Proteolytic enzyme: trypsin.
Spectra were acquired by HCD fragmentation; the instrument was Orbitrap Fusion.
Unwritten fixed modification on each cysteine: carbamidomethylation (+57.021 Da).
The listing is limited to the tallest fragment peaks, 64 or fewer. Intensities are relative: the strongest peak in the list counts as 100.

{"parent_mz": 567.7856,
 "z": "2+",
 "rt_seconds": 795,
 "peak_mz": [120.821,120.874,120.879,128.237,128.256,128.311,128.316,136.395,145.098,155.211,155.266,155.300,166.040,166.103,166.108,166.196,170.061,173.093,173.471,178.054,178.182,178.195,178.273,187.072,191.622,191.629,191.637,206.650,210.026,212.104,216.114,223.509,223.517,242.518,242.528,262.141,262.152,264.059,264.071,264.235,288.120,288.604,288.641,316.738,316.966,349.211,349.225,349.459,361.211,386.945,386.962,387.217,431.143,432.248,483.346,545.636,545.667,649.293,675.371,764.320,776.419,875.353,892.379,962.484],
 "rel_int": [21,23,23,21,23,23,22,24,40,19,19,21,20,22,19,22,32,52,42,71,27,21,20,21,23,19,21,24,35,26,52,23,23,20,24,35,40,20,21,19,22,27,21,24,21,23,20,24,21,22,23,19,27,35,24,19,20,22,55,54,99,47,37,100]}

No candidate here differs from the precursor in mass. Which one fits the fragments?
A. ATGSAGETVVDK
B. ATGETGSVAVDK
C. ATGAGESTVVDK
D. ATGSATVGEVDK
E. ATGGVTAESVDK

B, namely ATGETGSVAVDK. b and y ions that find a matching peak: 4 for A, 7 for B, 4 for C, 4 for D and 4 for E.

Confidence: very strong, 99%
Explained peaks: 962.484 is y10, 776.419 is y8, 675.371 is y7, 173.093 is b2, 145.098 is a2, 432.248 is y4, 262.141 is y2, 212.104 is b3-H2O, 288.120 is int. TGE, 361.211 is y3